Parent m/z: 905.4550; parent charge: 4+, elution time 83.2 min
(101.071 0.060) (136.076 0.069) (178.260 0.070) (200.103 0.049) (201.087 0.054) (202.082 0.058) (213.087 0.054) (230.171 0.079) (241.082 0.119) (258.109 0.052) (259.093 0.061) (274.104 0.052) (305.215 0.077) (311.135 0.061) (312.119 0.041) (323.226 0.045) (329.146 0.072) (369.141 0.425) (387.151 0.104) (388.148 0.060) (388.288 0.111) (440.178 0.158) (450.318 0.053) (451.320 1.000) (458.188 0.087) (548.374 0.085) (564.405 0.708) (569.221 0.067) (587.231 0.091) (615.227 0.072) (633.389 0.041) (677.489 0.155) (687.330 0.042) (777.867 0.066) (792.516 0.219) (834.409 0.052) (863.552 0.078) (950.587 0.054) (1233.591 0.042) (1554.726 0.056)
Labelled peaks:
101.071 → imm(Q)
136.076 → imm(Y)
200.103 → int. QA
201.087 → int. AE
202.082 → int. NS
213.087 → int. PD
241.082 → b_2-H2O
258.109 → int. EQ
259.093 → b_2
274.104 → int. DGT
305.215 → intact tag
311.135 → int. EQA-H2O
329.146 → int. EQA
369.141 → b_3-H2O
387.151 → b_3
388.148 → int. NSAD
440.178 → b_4-H2O
451.320 → y_1
458.188 → b_4
564.405 → y_2
569.221 → b_5-H2O
587.231 → b_5
615.227 → int. PDGTED
677.489 → y_3
792.516 → y_4
863.552 → y_5
950.587 → y_6
Possible identities:
1. EEQAEPDGTEDADK[TMTpro]SAYLMGLNSADLLK[TMTpro] (prob. 0.90)
Theoretical neutral mass: 3617.7904 Da | Precursor error: +0.1 ppm | Explained intensity: 84% | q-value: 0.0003 | Protein match: Myosin-6 (Myh6, Q02566) | Location: 371-398 | Species: Mus musculus | Stretches of unproven order: P6-N22

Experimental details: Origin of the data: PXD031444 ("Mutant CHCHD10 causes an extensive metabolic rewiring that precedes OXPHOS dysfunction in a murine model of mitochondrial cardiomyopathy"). Organism: Mus musculus. Digestion was done with trypsin. Peptides were fragmented with HCD and the spectra were recorded on Orbitrap Fusion Lumos.